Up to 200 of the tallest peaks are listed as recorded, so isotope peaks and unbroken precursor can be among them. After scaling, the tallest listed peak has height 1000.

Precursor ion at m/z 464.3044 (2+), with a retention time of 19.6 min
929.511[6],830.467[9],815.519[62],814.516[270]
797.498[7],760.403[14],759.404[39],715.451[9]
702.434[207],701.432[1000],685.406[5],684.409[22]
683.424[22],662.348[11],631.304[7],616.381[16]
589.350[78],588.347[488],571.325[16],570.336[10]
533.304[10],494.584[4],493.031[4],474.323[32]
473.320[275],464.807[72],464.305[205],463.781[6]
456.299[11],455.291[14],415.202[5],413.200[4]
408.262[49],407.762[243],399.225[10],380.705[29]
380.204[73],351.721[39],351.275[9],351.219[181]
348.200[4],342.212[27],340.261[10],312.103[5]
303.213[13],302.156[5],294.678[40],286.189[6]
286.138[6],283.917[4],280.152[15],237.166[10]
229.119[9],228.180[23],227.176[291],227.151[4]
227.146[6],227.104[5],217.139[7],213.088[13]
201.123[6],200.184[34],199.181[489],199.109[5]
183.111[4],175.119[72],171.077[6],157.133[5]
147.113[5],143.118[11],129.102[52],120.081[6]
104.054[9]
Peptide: ILIDGLKR (99%)
Modifications: none; Molecular formula: C42H78N12O11; Cleavages seen: 6 of 7; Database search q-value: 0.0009; Protein: Small ribosomal subunit protein eS4 (rps4e, P62428); Position in protein: 71-78
What each peak is:
701.432,y6+
199.181,a2+
588.347,y5+
227.176,b2+
473.320,y4+
814.516,y7+
407.762,y7++
702.434,y6+ iso1
464.305,parent++
351.219,y6++
589.350,y5+ iso1
175.119,y1+
464.807,parent++ iso1
815.519,y7+ iso1
408.262,y7++ iso1
294.678,y5++
351.721,y6++ iso1
200.184,a2+ iso1
474.323,y4+ iso1
342.212,y6-H2O++
228.180,b2+ iso1
684.409,y6-NH3+
683.424,y6-H2O+
571.325,y5-NH3+
455.291,b4+
303.213,y2+
340.261,b3+
399.225,internal LIDG
570.336,y5-H2O+
237.166,y4++
229.119,internal ID
286.189,y2-NH3+
201.123,internal ID-CO
286.138,internal IDG
Likely co-fragmented peptide: ESMIGIPEETRK [z=3] - y1+ 147.113, y4+ 533.304, y5+ 662.348, y6+ 759.404, y8+ 929.511

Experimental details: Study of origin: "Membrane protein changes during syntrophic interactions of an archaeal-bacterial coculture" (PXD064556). The study covers Nitratidesulfovibrio vulgaris str. Hildenborough and Methanococcus maripaludis S2. Sample details: treatment: monoculture; material: whole cells; medium: CCMA medium, anaerobic, 37 °C; time: stationary phase. Cleavage enzyme: trypsin. Note that the data were acquired on Orbitrap Exploris 480 with HCD fragmentation.